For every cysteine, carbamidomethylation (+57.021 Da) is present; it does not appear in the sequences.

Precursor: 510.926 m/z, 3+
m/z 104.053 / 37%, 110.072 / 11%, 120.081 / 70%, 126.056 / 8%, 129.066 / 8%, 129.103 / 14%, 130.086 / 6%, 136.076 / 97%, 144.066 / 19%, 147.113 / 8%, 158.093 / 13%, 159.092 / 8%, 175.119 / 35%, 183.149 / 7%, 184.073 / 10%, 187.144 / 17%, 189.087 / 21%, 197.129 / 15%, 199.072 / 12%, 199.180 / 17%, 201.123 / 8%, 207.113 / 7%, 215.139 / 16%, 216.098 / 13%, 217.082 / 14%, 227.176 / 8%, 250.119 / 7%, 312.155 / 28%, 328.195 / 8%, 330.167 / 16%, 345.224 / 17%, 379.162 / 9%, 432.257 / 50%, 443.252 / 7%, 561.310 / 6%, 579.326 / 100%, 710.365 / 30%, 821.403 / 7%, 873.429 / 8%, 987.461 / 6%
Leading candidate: DTLLTNYMFSGLR
Probability: 0.99
Other possibilities: none close
Elemental formula: C68H107N17O21S
Calculated monoisotopic mass: 1529.7548 Da
Explained intensity: 84%
Cleavages seen: 9 of 12
Source protein: Mitochondrial import receptor subunit tom40 (tom40, P24391)
Species: Neurospora crassa
Order not fixed by the main ion series: D1-T2, T5-N6, G11-L12
Labelled peaks:
m/z 104.053 / 37% imm M, 110.072 / 11% n/a, 120.081 / 70% imm F, 126.056 / 8% n/a, 129.066 / 8% n/a, 129.103 / 14% n/a, 130.086 / 6% n/a, 136.076 / 97% imm Y, 144.066 / 19% n/a, 147.113 / 8% n/a, 158.093 / 13% y1-NH3, 159.092 / 8% n/a, 175.119 / 35% y1, 183.149 / 7% n/a, 184.073 / 10% n/a, 187.144 / 17% internal TL-CO, 189.087 / 21% a2, 197.129 / 15% internal TL-H2O, 199.072 / 12% b2-H2O, 199.180 / 17% internal LL-CO, 201.123 / 8% n/a, 207.113 / 7% n/a, 215.139 / 16% internal TL, 216.098 / 13% internal TN, 217.082 / 14% b2, 227.176 / 8% internal LL, 250.119 / 7% n/a, 312.155 / 28% b3-H2O, 328.195 / 8% y3-NH3, 330.167 / 16% b3, 345.224 / 17% y3, 379.162 / 9% internal TNY, 432.257 / 50% y4, 443.252 / 7% b4, 561.310 / 6% y5-H2O, 579.326 / 100% y5, 710.365 / 30% y6, 821.403 / 7% b7, 873.429 / 8% y7, 987.461 / 6% n/a

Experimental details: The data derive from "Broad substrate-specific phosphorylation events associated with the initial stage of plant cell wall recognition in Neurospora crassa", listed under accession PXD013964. Sample: Neurospora crassa. Experimental condition: strain: FGSC 2489; genotype: wild type; medium: Vogel's salts, pre-grown on 2% sucrose; treatment: D-galacturonic acid + L-rhamnose; dose: 1 mM each; time: 2 minute. For digestion, trypsin was used. Note that the instrument was Q Exactive.